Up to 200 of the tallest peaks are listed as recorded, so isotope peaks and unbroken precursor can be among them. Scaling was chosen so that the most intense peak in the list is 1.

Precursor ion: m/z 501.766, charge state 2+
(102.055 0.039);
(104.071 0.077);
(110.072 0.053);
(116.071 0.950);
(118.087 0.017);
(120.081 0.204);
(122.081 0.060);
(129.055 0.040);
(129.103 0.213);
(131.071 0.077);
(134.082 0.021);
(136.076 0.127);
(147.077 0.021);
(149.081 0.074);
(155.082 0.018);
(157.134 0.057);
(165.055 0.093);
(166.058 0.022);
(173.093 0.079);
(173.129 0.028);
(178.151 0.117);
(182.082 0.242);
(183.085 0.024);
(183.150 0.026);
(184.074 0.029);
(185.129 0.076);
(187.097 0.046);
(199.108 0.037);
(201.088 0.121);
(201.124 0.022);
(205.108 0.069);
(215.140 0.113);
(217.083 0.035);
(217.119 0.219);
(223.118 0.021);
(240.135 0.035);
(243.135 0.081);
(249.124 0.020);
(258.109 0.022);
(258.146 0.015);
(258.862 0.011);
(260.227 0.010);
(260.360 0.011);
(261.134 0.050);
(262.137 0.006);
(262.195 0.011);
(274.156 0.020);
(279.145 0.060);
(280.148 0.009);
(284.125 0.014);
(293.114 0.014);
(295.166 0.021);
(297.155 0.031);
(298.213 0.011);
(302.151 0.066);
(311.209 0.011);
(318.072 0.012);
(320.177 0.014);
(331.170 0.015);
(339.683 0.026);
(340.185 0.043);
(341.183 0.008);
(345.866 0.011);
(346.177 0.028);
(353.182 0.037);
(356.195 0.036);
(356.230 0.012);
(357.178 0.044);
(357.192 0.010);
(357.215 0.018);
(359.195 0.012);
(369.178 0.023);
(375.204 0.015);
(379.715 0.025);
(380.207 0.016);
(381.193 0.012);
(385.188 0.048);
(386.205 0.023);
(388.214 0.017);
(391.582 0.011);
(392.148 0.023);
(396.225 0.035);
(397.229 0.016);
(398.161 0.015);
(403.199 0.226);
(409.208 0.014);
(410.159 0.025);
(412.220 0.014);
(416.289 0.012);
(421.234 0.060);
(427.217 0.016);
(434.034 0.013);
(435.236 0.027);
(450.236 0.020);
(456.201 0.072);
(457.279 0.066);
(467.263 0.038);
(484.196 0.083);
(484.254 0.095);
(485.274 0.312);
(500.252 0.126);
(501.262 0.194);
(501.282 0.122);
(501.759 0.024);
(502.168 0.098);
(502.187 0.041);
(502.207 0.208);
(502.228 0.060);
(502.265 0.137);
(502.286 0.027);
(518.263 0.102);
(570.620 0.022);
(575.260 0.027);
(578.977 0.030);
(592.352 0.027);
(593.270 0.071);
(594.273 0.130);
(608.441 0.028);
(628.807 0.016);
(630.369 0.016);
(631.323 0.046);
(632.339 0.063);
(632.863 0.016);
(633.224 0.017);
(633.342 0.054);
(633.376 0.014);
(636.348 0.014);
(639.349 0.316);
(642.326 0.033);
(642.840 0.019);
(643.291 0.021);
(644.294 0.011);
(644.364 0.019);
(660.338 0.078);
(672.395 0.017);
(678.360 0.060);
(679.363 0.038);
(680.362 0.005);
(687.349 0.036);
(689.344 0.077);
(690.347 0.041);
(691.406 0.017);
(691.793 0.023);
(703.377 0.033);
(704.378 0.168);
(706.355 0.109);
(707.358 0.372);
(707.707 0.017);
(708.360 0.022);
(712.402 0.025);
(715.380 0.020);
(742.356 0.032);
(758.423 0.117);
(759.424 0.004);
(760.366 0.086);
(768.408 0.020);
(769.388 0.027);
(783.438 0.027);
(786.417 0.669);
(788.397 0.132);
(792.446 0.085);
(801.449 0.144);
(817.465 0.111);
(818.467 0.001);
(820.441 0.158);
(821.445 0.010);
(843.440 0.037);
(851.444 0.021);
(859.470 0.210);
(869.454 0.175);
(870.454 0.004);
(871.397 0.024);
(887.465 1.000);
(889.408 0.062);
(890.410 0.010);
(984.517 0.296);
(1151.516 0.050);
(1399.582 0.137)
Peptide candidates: {"KEQVPGFTP": "99%"}
Formula: C46H71N11O14
Monoisotopic mass: 1001.5182 Da
Intensity explained: 40%
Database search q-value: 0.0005
Source protein: C-1-tetrahydrofolate synthase, cytoplasmic (MTHFD1, P11586)
Location: 28-36
Taxon: Homo sapiens
Neutral mass: 1001.517 Da
Peak labels: immonium E 102.055; y1 116.071; immonium F 120.081; PG internal 155.082; y2-H2O 199.108; y2 217.119; b2-H2O 240.135; FT internal 249.124; EQ internal 258.109; b2 258.146; PGF internal 302.151; b6^2 320.177; y3-H2O 346.177; EQV internal 357.178; b3-NH3 369.178; b3 386.205; y4-H2O 403.199; a4 457.279; b4-H2O 467.263; b4 485.274; y5 518.263; b6 639.349; a7 758.423; a7+i 759.424; b7-H2O 768.408; b7-NH3 769.388; b7 786.417; a8 859.470; b8-H2O 869.454; b8-H2O+i 870.454; b8 887.465

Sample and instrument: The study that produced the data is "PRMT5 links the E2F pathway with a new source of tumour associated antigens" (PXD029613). The sample analysed here came from Homo sapiens. The sample: strain: HCT116; material: colon cancer cells. These are peptides measured without any protease digest. Acquired on Orbitrap Fusion Lumos.